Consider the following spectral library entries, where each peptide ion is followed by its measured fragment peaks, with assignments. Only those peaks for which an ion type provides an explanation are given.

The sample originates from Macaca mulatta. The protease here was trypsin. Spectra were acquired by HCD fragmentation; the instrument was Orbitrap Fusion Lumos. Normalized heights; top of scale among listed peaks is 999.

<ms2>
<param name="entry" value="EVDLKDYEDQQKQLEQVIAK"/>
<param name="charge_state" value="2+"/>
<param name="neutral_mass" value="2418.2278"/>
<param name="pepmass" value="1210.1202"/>
<mz_values>201.123 326.134 331.233 344.145 430.303 558.361 682.343 687.403 700.349 863.416 928.544 982.014 992.461 995.477 1045.004 1056.632 1107.474 1201.111 1235.533 1312.761 1363.603 1427.786 1556.818 1719.896 1834.920</mz_values>
<intensity_values>229 535 582 622 305 366 216 346 511 281 294 220 265 247 286 286 426 999 214 469 289 304 310 420 507</intensity_values>
<ann>"a(2)" "b(3)-H2O" "y(3)" "b(3)" "y(4)" "y(5)" "b(6)-H2O" "y(6)" "b(6)" "b(7)" "y(8)" "y(16)++" "b(8)" "b(16)++" "b(17)++" "y(9)" "b(9)" "parent-H2O++" "b(10)" "y(11)" "b(11)" "y(12)" "y(13)" "y(14)" "y(15)"</ann>
</ms2>
Confidence: 99%